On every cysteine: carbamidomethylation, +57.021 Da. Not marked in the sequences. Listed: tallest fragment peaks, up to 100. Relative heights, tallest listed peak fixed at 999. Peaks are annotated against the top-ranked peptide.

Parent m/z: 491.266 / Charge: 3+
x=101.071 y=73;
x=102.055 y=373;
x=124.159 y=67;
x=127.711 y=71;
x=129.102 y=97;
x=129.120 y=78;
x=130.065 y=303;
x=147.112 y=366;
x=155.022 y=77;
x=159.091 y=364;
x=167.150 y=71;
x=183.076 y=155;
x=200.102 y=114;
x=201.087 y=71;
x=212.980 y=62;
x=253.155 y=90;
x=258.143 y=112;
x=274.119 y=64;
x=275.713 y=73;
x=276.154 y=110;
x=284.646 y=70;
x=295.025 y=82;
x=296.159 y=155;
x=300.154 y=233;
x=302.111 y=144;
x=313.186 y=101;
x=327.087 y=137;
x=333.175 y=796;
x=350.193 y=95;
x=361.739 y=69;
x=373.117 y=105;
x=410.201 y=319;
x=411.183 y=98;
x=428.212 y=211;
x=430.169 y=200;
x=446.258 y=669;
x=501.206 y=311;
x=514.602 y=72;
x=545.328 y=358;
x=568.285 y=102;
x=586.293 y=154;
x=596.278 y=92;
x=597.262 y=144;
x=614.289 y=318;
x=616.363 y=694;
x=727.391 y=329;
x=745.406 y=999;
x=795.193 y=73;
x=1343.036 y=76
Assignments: 147.112: y1 +K, 276.154: y2 +E, 333.175: y3 +G, 446.258: y4 +L, 545.328: y5 +V, 616.363: y6 +A, 745.406: y7 +E, 200.102: b2 +QA, 313.186: b3 +I, 428.212: b4 +D, 614.289: b5 +W, 129.102: y1-H2O, 258.143: y2-H2O, 183.076: b2-NH3, 296.159: b3-NH3, 410.201: b4-H2O, 411.183: b4-NH3, 596.278: b5-H2O, 597.262: b5-NH3, 101.071: a1, 586.293: a5, 201.087: internal EA, 274.119: internal DW-CO, 300.154: internal AID, 302.111: internal DW, 102.055: imm(E), 159.091: imm(W)
Candidates:
1) QAIDWIEAVLGEK [secure]
Mods: none
Calculated mass: 1470.7718 Da
Bond coverage: 11 of 12
Source protein: Transgelin (LOC116290234, A0A6P8HBT5)
Residues: 29-41
Observed mass: 1470.776 Da
Order not fixed by the main ion series: Q1-A2

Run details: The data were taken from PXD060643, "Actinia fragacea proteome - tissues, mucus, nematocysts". The sample is from Actinia fragacea. Sample conditions: extract: SDT buffer protein extract, trypsin digest. Digestion of the proteins employed trypsin. These spectra were measured on Q Exactive HF.